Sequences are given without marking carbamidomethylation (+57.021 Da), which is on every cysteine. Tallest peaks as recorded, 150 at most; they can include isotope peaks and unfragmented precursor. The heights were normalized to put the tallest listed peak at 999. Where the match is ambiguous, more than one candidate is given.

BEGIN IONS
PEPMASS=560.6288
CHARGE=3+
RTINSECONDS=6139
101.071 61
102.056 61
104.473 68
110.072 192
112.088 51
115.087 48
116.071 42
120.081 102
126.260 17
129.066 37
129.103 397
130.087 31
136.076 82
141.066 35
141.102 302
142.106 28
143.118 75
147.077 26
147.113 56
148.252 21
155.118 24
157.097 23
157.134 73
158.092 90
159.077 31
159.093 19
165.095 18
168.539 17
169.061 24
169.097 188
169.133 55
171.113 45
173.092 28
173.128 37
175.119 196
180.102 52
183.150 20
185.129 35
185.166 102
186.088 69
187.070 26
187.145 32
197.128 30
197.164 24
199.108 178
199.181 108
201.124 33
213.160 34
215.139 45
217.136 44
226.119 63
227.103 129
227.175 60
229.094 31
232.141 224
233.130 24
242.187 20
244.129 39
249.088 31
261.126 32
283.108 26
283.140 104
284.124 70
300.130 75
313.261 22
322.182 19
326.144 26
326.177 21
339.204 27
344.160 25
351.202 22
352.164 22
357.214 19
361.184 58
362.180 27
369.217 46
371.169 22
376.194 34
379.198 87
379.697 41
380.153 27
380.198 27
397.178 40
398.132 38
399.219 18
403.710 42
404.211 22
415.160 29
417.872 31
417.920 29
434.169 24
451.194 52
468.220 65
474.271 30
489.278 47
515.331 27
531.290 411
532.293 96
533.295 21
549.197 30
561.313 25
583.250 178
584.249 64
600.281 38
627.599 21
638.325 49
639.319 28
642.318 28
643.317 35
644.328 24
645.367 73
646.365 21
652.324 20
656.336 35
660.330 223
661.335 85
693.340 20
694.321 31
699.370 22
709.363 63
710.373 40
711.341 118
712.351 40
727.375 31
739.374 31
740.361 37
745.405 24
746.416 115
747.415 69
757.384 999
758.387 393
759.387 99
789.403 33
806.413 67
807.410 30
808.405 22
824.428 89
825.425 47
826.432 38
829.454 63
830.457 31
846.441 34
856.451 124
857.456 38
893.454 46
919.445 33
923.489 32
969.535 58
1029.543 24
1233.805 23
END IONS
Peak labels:
102.056,immonium E
112.088,immonium R-NH3
141.102,a2
142.106,a2 M+1
143.118,GI-CO internal
158.092,y1-NH3
159.077,AD-CO internal
169.097,b2
169.133,VP-CO internal
171.113,GI internal
175.119,y1
185.166,LV-CO internal
186.088,AN internal
187.070,AD internal
197.128,VP internal
199.108,PE-CO internal
213.160,LV internal
227.103,PE internal
229.094,NN internal
232.141,y2
242.187,KL internal
244.129,DK internal
283.140,b3
284.124,PEG internal
300.130,ANN internal
344.160,y3-NH3
357.214,DKL internal
361.184,y3
371.169,ANNA internal
379.198,y7^2
379.697,y7^2 M+1
380.153,b4-NH3
380.198,y7^2 M+2
397.178,b4
403.710,b8-H2O^2
404.211,b8-H2O^2 M+1
415.160,NNAD internal
451.194,b5-NH3
468.220,b5
474.271,y4
531.290,y5
532.293,y5 M+1
533.295,y5 M+2
583.250,b6
584.249,b6 M+1
642.318,y6-H2O
660.330,y6
661.335,y6 M+1
693.340,b7-H2O
694.321,b7-NH3
699.370,y13^2
711.341,b7
739.374,y7-H2O
740.361,y7-NH3
757.384,y7
758.387,y7 M+1
759.387,y7 M+2
806.413,b8-H2O
807.410,b8-H2O M+1
824.428,b8
825.425,b8 M+1
826.432,b8 M+2
856.451,y8
857.456,y8 M+1
923.489,b9
969.535,y9
Call: PANNADKLVPEGIEGR
Reliability: very high, 99%
Intensity explained: 63%; Bond coverage: 14 of 15

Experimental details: Sample: Bordetella bronchiseptica. Experimental condition: material: cells; medium: Stainer-Scholte medium. The proteins were cleaved with trypsin. Which instrument? Q Exactive.